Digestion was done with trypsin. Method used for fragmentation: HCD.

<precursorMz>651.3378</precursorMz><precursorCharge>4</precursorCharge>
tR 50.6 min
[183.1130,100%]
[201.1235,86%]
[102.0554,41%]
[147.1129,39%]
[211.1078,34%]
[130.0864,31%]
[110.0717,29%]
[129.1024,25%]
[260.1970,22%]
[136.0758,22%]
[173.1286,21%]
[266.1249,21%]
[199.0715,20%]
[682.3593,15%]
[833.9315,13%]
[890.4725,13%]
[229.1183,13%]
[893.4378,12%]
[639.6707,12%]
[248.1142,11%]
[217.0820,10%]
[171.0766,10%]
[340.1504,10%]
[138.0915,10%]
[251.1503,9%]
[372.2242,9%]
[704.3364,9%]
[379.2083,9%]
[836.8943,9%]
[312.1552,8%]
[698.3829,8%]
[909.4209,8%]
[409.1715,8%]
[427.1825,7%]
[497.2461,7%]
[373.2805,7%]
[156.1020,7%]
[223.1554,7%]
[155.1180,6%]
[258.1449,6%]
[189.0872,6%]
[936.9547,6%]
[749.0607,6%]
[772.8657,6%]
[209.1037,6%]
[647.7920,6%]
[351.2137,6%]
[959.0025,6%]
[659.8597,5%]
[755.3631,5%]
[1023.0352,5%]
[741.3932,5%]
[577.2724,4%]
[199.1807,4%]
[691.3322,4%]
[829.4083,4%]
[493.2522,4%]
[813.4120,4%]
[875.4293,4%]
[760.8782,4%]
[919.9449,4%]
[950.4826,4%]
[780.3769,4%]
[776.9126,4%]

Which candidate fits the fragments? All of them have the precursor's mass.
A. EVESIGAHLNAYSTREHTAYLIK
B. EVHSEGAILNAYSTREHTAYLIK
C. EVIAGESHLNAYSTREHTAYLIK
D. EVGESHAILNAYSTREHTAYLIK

A, namely EVESIGAHLNAYSTREHTAYLIK. Matched fragment ions of the b and y series: 14 for A, 9 for B, 11 for C and 9 for D.

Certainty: 99%
Fragment ions: 102.0554 is a1, 110.0717 is H immonium, 129.1024 is y1-H2O, 130.0864 is y1-NH3, 136.0758 is Y immonium, 147.1129 is y1, 171.0766 is internal-ST-H2O, 189.0872 is internal-ST, 199.0715 is internal-ES-H2O, 201.1235 is a2, 209.1037 is internal-AH, 211.1078 is b2-H2O, 217.0820 is internal-ES, 223.1554 is internal-HL-CO, 229.1183 is b2, 251.1503 is internal-HL, 258.1449 is internal-SIG, 260.1970 is y2, 266.1249 is internal-GAH, 340.1504 is b3-H2O, 373.2805 is y3, 379.2083 is internal-IGAH, 427.1825 is b4-H2O, 639.6707 is y16 3+, 659.8597 is y11 2+, 682.3593 is y18 3+, 741.3932 is y12 2+, 749.0607 is y20 3+, 776.9126 is y13 2+, 833.9315 is y14 2+, 890.4725 is y15 2+, 950.4826 is y16-NH3 2+, 959.0025 is y16 2+, 1023.0352 is y18 2+